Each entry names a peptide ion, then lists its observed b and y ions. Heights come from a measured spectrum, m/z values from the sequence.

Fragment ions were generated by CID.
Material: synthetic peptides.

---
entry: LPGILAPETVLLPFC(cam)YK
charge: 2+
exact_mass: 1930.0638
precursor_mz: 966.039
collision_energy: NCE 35
mz_values: [1366.708, 714.328, 1437.745, 565.371, 1217.750, 1550.829, 1104.666, 827.412, 940.496, 909.497, 494.334, 381.250, 991.582, 892.514, 1039.564, 1140.612, 791.466, 520.286, 1784.966, 1461.872, 470.207, 1720.934, 635.331, 683.857, 617.275, 1269.655, 662.424, 860.971, 832.460, 775.918]
intensity_values: [100, 45, 41, 27, 25, 22, 15, 12, 12, 11, 9, 8, 6, 4, 4, 4, 3, 3, 2, 2, 2, 2, 1, 1, 1, 1, 1, 1, 1, 1]
label: ["y11", "y5", "y12", "b6", "b12", "y13", "b11", "y6", "y7", "y16++", "b5", "b4", "b10", "b9", "y8", "y9", "b8", "y8++", "b16", "b14", "y3", "y15", "y10++", "y11++", "y4", "y10", "b7", "y15++", "y14++", "y13++"]

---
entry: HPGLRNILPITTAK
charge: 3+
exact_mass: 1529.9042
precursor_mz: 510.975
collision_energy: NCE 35
mz_values: [697.430, 648.904, 630.382, 235.119, 451.272, 499.798, 692.907, 315.695, 675.369, 394.730, 620.393, 657.388, 901.537, 420.245, 556.340, 743.466, 606.864, 218.150, 319.198, 372.237, 428.779, 533.329, 338.188, 563.851, 856.550, 970.593, 147.113, 788.453, 281.166, 405.224, 203.116, 292.140, 561.326, 1111.673, 1126.694, 267.168]
intensity_values: [100, 33, 11, 8, 8, 5, 4, 2, 2, 2, 1, 1, 1, 1, 1, 1, 1, 1, 1, 1, 1, 1, 1, 1, 1, 1, 1, 1, 1, 1, 1, 1, 1, 1, 1, 1]
label: ["y13++", "y12++", "y6", "b2", "b8++", "b9++", "b13++", "y6++", "b6", "b7++", "y11++", "b12++", "b8", "y4", "b10++", "y7", "b11++", "y2", "y3", "y7++", "y8++", "y5", "b6++", "y10++", "y8", "y9", "y1", "b7", "b5++", "b4", "b4++", "b3", "b5", "b10", "y10", "y5++"]

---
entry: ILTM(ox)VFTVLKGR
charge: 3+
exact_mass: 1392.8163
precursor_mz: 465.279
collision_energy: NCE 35
mz_values: [584.331, 640.873, 227.175, 533.807, 360.235, 410.756, 473.319, 572.388, 337.221, 232.140, 328.223, 673.436, 286.698, 237.163, 574.327, 610.360, 919.572, 175.119, 475.258, 820.504, 721.395, 921.511, 180.621, 822.443, 1034.595, 1066.608]
intensity_values: [100, 15, 8, 6, 3, 2, 2, 2, 2, 1, 1, 1, 1, 1, 1, 1, 1, 1, 1, 1, 1, 1, 1, 1, 1, 1]
label: ["y10++", "y11++", "b2", "y9++", "y3", "y7++", "y4", "y5", "y6++", "y2", "b3", "y6", "y5++", "y4++", "b5", "b11++", "y8", "y1", "b4", "y7", "b6", "b8", "y3++", "b7", "b9", "y9"]

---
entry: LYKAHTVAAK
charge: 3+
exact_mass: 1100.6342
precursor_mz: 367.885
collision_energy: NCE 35
mz_values: [413.251, 494.782, 478.272, 405.250, 277.155, 289.187, 489.303, 307.176, 388.255, 357.700, 349.203, 697.399, 442.753, 613.346, 407.235, 245.155, 147.113, 313.685, 476.287, 218.150, 626.362, 813.462, 714.393, 884.499, 825.494, 203.128]
intensity_values: [100, 68, 22, 22, 18, 13, 13, 13, 11, 11, 10, 6, 5, 5, 5, 5, 5, 2, 2, 2, 1, 1, 1, 1, 1, 1]
label: ["y8++", "y9++", "b9++", "b3", "b2", "y3", "y5", "b5++", "y4", "b6++", "y7++", "y7", "b8++", "b5", "b7++", "y5++", "y1", "y6++", "b4", "y2", "y6", "b7", "b6", "b8", "y8", "b3++"]

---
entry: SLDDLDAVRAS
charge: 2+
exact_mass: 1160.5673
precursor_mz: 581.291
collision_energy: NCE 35
mz_values: [333.188, 618.321, 528.770, 961.458, 829.394, 493.251, 432.257, 503.294, 985.495, 544.261, 731.405, 659.288, 730.325, 846.432, 201.123, 316.150, 431.177, 177.087, 481.233, 1056.532, 537.775, 366.206, 1074.543, 252.150]
intensity_values: [100, 80, 64, 57, 56, 52, 37, 33, 33, 31, 24, 20, 18, 17, 13, 12, 12, 4, 4, 3, 2, 1, 1, 1]
label: ["y3", "y6", "b10++", "y9", "b8", "b9++", "y4", "y5", "b9", "b5", "y7", "b6", "b7", "y8", "b2", "b3", "b4", "y2", "y9++", "b10", "y10++", "y7++", "y10", "y5++"]

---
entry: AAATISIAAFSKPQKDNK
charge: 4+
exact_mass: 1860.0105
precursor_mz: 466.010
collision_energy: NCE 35
mz_values: [581.814, 546.296, 549.974, 617.333, 411.891, 597.332, 516.291, 388.212, 449.586, 717.391, 472.762, 534.295, 261.156, 773.933, 143.081, 364.533, 628.366, 428.250, 429.246, 515.282, 478.596, 699.404, 315.166, 315.510, 673.875, 214.119, 743.425, 615.348, 566.822, 770.441, 800.938, 376.183, 495.952, 286.500, 824.457, 147.113, 211.450, 632.336, 679.377, 917.509]
intensity_values: [100, 90, 86, 73, 60, 45, 40, 23, 20, 18, 17, 15, 15, 12, 11, 10, 9, 8, 8, 8, 6, 6, 5, 5, 5, 4, 3, 2, 2, 2, 2, 2, 2, 1, 1, 1, 1, 1, 1, 1]
label: ["y10++", "y9++", "y15+++", "y11++", "y11+++", "y17+++", "y14+++", "y10+++", "y12+++", "y13++", "y8++", "b16+++", "y2", "y14++", "b2", "y9+++", "b7", "b5", "y7++", "b6", "y13+++", "b8", "b4", "y8+++", "y12++", "b3", "b15++", "b13++", "b12++", "b9", "b16++", "y3", "b15+++", "y7+++", "y15++", "y1", "y5+++", "y5", "b14++", "b10"]